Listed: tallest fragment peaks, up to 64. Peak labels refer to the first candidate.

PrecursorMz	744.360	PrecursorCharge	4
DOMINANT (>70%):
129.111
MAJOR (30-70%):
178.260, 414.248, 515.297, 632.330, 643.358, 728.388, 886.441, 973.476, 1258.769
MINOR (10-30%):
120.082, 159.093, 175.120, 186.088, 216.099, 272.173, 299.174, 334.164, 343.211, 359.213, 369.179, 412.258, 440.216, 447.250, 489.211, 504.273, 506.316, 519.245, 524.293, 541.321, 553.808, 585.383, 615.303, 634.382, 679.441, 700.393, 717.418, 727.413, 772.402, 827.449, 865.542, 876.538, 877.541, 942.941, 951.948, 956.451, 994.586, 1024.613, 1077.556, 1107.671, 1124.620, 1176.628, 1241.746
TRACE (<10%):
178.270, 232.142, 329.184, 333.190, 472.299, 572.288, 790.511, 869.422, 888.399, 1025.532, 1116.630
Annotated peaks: 175.120 (y1 +R) | 272.173 (y2 +P) | 343.211 (y3 +A) | 414.248 (y4 +A) | 515.297 (y5 +T) | 643.358 (y6 +Q) | 772.402 (y7 +E) | 973.476 (y9 +SN) | 216.099 (b2 +QS) | 329.184 (b3 +L) | 886.441 (b9) | 951.948 (b18²⁺) | 956.451 (y9-NH3) | 369.179 (b4-NH3) | 440.216 (b5-NH3) | 869.422 (b9-NH3) | 942.941 (b18-H2O²⁺) | 120.082 (F immonium) | 159.093 (W immonium)
Likeliest peptide: QSLGAWTAAEVGAHFFDNVSNEQTAAPR - 0.90
Chemical formula: C130H192N38O43; Theoretical neutral mass: 2973.4005 Da; Intensity explained: 35%; Protein: Pyrophosphate--fructose 6-phosphate 1-phosphotransferase (pfk, Q2K6A6); Residues: 160-187; Organism: Rhizobium etli; Precursor neutral mass: 2973.411 Da

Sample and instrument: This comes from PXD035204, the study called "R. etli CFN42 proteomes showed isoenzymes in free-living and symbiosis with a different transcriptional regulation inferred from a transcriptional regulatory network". Origin (species): Rhizobium etli CFN 42. Recorded for this sample: strain: CFN42; material: bacteroids from root nodules; setting: symbiosis with Phaseolus vulgaris; time: 18 days post-inoculation. The enzyme used for digestion was trypsin. Spectra were recorded on LTQ using HCD fragmentation.